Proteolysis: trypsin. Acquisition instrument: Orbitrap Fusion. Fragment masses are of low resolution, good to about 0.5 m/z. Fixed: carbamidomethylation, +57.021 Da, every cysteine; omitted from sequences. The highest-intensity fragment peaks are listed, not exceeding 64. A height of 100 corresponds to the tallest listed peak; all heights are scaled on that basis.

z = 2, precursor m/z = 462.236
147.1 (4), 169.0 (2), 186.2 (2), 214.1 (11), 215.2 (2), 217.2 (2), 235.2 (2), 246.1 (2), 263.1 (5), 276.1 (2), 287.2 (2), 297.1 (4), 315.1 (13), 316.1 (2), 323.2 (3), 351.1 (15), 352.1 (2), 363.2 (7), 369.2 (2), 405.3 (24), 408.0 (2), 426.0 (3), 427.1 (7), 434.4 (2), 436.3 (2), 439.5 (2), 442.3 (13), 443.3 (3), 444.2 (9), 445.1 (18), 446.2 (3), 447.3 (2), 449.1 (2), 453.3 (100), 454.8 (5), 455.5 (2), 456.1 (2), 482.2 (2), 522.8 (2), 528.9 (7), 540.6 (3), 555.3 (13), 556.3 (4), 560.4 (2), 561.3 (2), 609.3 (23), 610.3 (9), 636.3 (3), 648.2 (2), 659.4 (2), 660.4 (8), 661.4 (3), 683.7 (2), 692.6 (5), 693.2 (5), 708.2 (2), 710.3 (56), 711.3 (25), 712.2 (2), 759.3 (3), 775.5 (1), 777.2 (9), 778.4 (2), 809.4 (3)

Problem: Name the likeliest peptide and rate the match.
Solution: GGVTFWEK - very strong, 98%

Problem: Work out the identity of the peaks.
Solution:
453.3 → precursor-H2O^2
710.3 → y5
711.3 → y5 iso1
405.3 → y6^2
609.3 → y4
315.1 → b4
214.1 → b3
777.2 → b7
444.2 → b5-H2O or y3-H2O
610.3 → y4 iso1
693.2 → y5-NH3
147.1 → y1
297.1 → b4-H2O
759.3 → b7-H2O
809.4 → y6
276.1 → y2
186.2 → a3
778.4 → b7 iso1
648.2 → b6

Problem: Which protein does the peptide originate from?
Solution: Rhodanese-like domain-containing protein (B2M23_06705, A0AAC9W2U4), residues 98 to 105.